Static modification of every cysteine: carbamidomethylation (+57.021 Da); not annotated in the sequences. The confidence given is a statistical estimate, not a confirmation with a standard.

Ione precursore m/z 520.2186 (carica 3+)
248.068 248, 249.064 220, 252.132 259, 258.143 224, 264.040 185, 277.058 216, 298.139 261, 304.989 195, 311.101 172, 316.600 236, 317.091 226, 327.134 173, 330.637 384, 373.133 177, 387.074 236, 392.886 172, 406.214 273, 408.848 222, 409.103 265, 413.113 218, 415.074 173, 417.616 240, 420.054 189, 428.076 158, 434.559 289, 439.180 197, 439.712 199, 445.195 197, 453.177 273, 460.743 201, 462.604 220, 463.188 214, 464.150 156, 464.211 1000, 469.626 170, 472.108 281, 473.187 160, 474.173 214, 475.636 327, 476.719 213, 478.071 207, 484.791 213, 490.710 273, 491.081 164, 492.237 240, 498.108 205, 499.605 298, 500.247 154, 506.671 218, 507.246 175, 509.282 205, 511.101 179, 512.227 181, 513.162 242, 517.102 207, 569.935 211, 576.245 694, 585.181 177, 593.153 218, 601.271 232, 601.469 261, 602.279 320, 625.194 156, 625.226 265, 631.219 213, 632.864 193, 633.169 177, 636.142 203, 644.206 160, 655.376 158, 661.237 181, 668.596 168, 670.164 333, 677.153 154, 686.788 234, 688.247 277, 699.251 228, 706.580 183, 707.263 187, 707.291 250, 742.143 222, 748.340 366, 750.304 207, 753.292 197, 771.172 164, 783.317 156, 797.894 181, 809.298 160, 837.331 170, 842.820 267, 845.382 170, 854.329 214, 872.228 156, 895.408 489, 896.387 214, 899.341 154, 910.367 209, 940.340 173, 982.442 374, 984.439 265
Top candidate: TSDCISFFHGMEK (probable)
Modifications: only the fixed ones
Theoretical neutral mass: 1557.6592 Da
Bonds covered: 6 of 12
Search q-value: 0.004
Termini: one end was not made by the enzyme
Residues the ladder does not order: T1-C4, G10-K13
Interpreted peaks: 464.211 y4; 601.271 y5; 748.340 y6; 895.408 y7; 982.442 y8; 464.150 b4; 258.143 y2-H2O

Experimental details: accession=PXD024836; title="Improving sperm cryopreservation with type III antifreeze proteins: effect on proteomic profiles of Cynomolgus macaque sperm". Digestion enzyme: trypsin. Instrument = timsTOF Pro.